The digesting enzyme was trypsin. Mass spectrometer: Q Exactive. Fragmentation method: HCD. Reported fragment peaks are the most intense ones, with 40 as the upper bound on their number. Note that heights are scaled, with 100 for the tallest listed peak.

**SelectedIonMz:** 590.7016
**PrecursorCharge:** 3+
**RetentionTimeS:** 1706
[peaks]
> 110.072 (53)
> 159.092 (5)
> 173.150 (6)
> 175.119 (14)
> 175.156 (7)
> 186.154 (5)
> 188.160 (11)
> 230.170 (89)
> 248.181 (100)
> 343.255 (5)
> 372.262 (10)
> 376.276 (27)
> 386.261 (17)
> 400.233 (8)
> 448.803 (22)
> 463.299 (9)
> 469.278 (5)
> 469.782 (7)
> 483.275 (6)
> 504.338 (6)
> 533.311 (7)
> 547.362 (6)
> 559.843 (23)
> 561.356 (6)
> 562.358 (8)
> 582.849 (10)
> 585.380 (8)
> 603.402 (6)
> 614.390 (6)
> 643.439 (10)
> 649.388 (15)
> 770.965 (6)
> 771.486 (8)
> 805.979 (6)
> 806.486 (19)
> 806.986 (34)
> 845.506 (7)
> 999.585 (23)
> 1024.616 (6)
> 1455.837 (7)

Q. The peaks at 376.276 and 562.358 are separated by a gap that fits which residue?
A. A gap of 186.082 fits tryptophan (W), residue mass 186.079.

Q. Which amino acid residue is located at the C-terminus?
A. K = lysine.

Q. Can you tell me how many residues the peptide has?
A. 10 residues.

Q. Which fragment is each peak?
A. 376.276 [y(1) +K(tmt)] | 562.358 [y(2) +W] | 649.388 [y(3) +S] | 845.506 [y(5) +PV] | 999.585 [y(7) +PG] | 386.261 [b(3)^2 +(tmt)-PSK(tmt)] | 463.299 [b(5)^2 +PG] | 561.356 [b(7)^2 +PV] | 159.092 [Imm-W] | 230.170 [whole tag]

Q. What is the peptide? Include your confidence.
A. (tmt)-PSK(tmt)PGPVSWK(tmt)
Chance of being right: 0.99

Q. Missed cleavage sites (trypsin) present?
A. Zero missed sites.